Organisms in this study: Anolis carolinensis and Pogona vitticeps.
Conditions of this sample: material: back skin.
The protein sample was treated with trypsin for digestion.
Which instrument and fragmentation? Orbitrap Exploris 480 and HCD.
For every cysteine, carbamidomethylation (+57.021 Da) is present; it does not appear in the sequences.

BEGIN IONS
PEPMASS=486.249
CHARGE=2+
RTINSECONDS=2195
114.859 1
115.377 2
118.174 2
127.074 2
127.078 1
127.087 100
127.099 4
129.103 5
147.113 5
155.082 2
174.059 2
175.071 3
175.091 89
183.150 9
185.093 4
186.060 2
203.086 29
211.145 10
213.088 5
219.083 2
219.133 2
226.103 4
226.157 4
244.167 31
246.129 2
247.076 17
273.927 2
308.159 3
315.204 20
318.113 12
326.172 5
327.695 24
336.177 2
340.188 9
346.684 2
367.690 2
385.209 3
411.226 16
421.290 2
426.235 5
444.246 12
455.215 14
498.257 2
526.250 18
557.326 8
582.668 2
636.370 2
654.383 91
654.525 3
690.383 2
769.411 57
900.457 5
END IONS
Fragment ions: 147.113: y1 +K; 244.167: y2 +P; 315.204: y3 +A; 444.246: y4 +E; 557.326: y5 +I; 654.383: y6 +P; 327.695: y6²⁺; 769.411: y7 +D; 385.209: y7²⁺; 900.457: y8 +M; 203.086: b2 +AM; 318.113: b3 +D; 129.103: y1-H2O; 226.157: y2-H2O; 426.235: y4-H2O; 636.370: y6-H2O; 175.091: a2; 183.150: int PI-CO; 185.093: int DP-CO; 211.145: int PI; 213.088: int DP; 247.076: int MD; 326.172: int DPI; 340.188: int PIE; 411.226: int PIEA; 455.215: int DPIE
Best match: AMDPIEAPK
Confidence: firm
Modified residues: none | Monoisotopic mass: 970.4794 Da | Share of listed intensity explained: 74% | Bonds covered: 8 of 8 | Source protein: Titin (TTN, A0ABM5EUM0) | Protein positions: 16746-16754 | Protein's organism: Pogona vitticeps | Precursor neutral mass: 970.483 Da